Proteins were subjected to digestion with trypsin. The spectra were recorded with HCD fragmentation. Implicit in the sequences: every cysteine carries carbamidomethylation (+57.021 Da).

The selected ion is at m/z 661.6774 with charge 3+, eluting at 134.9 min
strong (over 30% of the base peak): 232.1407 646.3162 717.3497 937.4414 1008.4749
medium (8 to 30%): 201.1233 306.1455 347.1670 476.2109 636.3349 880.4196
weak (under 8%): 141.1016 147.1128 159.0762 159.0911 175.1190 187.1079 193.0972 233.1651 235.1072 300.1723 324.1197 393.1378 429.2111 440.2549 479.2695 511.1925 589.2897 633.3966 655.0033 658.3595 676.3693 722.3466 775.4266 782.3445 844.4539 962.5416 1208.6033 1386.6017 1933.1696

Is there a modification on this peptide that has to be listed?
None to report.

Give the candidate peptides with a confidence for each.
TGFLTGVVSLAGYAGLEDGR - 99%

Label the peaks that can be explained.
{"646.3162": "y6", "937.4414": "y9", "717.3497": "y7", "232.1407": "y2", "1008.4749": "y10", "880.4196": "y8", "476.2109": "y4", "347.1670": "y3", "306.1455": "b3", "201.1233": "internal-SL", "676.3693": "b7", "175.1190": "y1", "658.3595": "b7-H2O", "844.4539": "b9-H2O", "187.1079": "internal-VS", "775.4266": "b8", "1208.6033": "y12", "159.0762": "b2", "589.2897": "y5", "235.1072": "internal-YA"}

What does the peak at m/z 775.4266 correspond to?
The ion observed at m/z 775.4266 is b8. It represents the first 8 residues (TGFLTGVV), charge 1+.

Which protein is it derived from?
D-alanyl-D-alanine carboxypeptidase (AZI86_03220, A0A150WNL3, Bdellovibrio bacteriovorus), residues 431 to 450; it is shared, with other genes numbering 1.